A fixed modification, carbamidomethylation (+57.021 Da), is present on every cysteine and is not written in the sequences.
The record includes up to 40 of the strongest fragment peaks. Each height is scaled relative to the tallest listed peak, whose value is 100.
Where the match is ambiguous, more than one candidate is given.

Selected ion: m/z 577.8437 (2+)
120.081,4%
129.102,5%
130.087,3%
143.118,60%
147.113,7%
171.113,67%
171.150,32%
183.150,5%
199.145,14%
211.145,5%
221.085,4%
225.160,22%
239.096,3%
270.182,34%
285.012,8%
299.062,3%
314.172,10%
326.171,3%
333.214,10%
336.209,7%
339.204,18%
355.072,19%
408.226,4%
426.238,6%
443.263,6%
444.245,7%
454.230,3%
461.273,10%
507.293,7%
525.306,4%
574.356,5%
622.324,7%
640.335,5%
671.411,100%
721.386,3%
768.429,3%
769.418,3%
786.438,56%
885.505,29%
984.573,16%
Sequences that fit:
  AVVVDPIQSVK, secure, 99%
Chemical formula: C52H91N13O16
Calculated monoisotopic mass: 1153.6707 Da
Matched intensity: 85%
Organism: Homo sapiens
Precursor neutral mass: 1153.673 Da
Identified fragments:
120.081,4% "?"
129.102,5% "y1-H2O"
130.087,3% "y1-NH3"
143.118,60% "a2"
147.113,7% "y1"
171.113,67% "b2"
171.150,32% "internal VV-CO"
183.150,5% "internal PI-CO"
199.145,14% "internal VV"
211.145,5% "internal PI"
221.085,4% "?"
225.160,22% "?"
239.096,3% "?"
270.182,34% "b3"
285.012,8% "?"
299.062,3% "?"
314.172,10% "internal VVD"
326.171,3% "internal DPI"
333.214,10% "y3"
336.209,7% "y6 2+"
339.204,18% "internal PIQ"
355.072,19% "?"
408.226,4% "?"
426.238,6% "internal PIQS"
443.263,6% "y4-H2O"
444.245,7% "y4-NH3"
454.230,3% "internal DPIQ"
461.273,10% "y4"
507.293,7% "?"
525.306,4% "internal PIQSV"
574.356,5% "y5"
622.324,7% "?"
640.335,5% "?"
671.411,100% "y6"
721.386,3% "?"
768.429,3% "y7-H2O"
769.418,3% "y7-NH3"
786.438,56% "y7"
885.505,29% "y8"
984.573,16% "y9"

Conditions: Biological source: Homo sapiens. Fragmentation used: HCD.